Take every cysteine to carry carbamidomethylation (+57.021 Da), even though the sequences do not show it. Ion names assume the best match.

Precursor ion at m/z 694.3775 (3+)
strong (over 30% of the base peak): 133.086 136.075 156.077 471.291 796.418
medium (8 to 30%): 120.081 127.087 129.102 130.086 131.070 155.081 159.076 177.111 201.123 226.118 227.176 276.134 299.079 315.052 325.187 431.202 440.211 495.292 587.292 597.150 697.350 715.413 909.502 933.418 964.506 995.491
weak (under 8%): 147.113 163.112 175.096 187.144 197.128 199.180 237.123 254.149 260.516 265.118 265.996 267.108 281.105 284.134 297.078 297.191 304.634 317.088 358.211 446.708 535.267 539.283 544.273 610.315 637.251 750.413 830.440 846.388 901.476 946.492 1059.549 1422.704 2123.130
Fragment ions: 120.08 F immonium | 129.10 y1-H2O | 130.09 y1-NH3 | 147.11 y1 | 201.12 a2 | 325.19 PQV internal | 358.21 y6^2 | 440.21 PENV internal | 471.29 y4 | 697.35 b6 | 715.41 y6 | 796.42 b7 | 830.44 y7 | 901.48 y8 | 909.50 b8 | 1059.55 y10
First choice: DLKPENVLLASADPFPQVK
Assignment confidence: firm
Residues whose order the peaks leave open: D1-N6, A10-S11, P14-F15, P16-V18

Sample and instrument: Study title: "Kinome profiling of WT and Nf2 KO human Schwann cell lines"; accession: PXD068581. Sample from Homo sapiens. The digest was prepared with trypsin. Fragmentation by HCD; spectra measured on Q Exactive HF.